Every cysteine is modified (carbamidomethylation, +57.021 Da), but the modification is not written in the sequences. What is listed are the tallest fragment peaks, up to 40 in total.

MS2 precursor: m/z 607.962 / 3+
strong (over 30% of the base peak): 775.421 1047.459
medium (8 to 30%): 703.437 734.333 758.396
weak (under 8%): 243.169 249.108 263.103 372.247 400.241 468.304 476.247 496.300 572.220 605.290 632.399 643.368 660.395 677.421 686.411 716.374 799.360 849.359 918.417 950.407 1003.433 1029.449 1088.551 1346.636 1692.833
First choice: RRSIFDPTDEEARTE (confidence 0.99)
Mods: none; Formula: C75H120N24O29; Monoisotopic mass: 1820.8653 Da; Cleavages seen: 9 of 14; Protein: Hydroxyacid-oxoacid transhydrogenase, mitochondrial (hphd-1, Q9U2M4); Precursor neutral mass: 1820.864 Da; Specificity: one end was not made by the enzyme; Order not shown by the fragments: R1-S3, I4-F5, A12-R13, T14-E15
Peaks accounted for: 249.108 -> y2, 263.103 -> int(FD), 372.247 -> a3, 400.241 -> b3, 476.247 -> y4, 496.300 -> b4-NH3, 572.220 -> int(PTDEE), 605.290 -> y5, 632.399 -> a5, 643.368 -> b5-NH3, 660.395 -> b5, 734.333 -> y6, 758.396 -> b6-NH3, 775.421 -> b6, 849.359 -> y7, 950.407 -> y8, 1029.449 -> y9-H2O, 1047.459 -> y9, 1088.551 -> b9, 1346.636 -> b11

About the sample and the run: Organism(s): Caenorhabditis elegans. Experimental condition: strain: syp-4::ha(ie29); gfp::cosa-1(meIs8); genotype: HA-tagged SYP-4, GFP-tagged COSA-1; material: meiotic nuclei from germline; time: young adult (48 hours after L1); medium: peptone-enriched nematode growth medium with E. coli OP50; treatment: bait: anti-HA antibody (SYP-4::HA); extract: anti-HA immunoprecipitation, in-gel digestion. Proteolysis was carried out with chymotrypsin.